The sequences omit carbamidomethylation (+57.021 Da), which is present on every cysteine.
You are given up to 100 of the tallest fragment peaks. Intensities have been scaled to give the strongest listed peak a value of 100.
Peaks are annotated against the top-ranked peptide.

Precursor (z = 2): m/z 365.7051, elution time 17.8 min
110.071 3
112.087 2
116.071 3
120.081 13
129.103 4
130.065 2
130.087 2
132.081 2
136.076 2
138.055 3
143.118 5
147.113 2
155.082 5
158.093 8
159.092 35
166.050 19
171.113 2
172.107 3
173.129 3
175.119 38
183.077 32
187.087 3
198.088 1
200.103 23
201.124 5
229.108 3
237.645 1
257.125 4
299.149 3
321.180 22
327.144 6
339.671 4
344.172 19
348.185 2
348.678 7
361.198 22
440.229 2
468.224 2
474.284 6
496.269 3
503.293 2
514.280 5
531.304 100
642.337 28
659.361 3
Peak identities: none made
Top candidate: not identified
Precursor neutral mass: 729.396 Da

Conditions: The specimen is from Homo sapiens. Recorded for this sample: strain: 5-8F nasopharyngeal carcinoma cell line; material: cell lysate; health: nasopharyngeal carcinoma; extract: anti-EphA2 co-immunoprecipitate, SDS-PAGE in-gel tryptic digest. Digestion of the proteins employed trypsin. Mass spectrometer: Q Exactive. Fragmentation method: HCD.